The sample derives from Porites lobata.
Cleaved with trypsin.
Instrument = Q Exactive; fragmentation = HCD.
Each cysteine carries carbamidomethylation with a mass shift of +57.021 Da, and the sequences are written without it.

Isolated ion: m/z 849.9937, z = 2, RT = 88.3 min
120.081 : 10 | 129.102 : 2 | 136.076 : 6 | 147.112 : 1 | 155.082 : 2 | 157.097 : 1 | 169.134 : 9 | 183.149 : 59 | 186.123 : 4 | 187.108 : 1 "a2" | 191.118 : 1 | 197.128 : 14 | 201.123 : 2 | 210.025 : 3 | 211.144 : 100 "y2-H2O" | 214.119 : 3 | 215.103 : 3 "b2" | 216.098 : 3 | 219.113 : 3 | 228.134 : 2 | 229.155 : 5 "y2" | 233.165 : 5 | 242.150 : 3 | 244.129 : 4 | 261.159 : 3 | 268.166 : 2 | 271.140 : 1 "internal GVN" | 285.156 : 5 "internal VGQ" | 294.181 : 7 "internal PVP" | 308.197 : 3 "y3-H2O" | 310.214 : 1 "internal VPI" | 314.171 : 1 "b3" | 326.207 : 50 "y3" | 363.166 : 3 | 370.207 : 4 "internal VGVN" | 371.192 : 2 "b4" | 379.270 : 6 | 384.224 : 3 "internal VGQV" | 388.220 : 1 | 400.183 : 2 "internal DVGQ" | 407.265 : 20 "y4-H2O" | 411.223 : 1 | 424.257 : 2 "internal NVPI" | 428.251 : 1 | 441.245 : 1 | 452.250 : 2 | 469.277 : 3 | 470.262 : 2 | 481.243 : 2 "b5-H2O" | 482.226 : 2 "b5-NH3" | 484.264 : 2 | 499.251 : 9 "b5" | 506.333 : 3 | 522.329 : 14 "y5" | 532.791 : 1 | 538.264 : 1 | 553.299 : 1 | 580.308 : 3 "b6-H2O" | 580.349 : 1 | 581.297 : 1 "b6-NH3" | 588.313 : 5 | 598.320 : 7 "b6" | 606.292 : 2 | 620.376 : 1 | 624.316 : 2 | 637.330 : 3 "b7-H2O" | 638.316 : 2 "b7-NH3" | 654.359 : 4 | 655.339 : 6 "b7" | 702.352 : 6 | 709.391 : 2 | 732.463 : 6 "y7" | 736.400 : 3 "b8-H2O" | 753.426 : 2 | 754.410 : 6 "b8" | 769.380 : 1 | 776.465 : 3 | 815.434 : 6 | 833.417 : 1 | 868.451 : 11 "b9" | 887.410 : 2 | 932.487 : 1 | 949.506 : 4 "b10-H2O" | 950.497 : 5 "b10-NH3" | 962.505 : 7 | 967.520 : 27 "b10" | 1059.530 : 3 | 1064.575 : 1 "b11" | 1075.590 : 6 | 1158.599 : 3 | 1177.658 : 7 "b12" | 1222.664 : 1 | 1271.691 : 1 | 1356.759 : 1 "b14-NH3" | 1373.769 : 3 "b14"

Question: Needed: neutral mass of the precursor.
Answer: The value is 1697.973 Da, the product of (m/z − 1.00728) and 2.

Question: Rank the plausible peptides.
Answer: VDVGQVGVNVPIPVPLP
Confidence in the match: high
Also possible: none

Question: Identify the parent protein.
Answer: methylmalonate-semialdehyde dehydrogenase (CoA acylating) (PLOB_00003751, A0ABN8Q993), residues 461 to 477.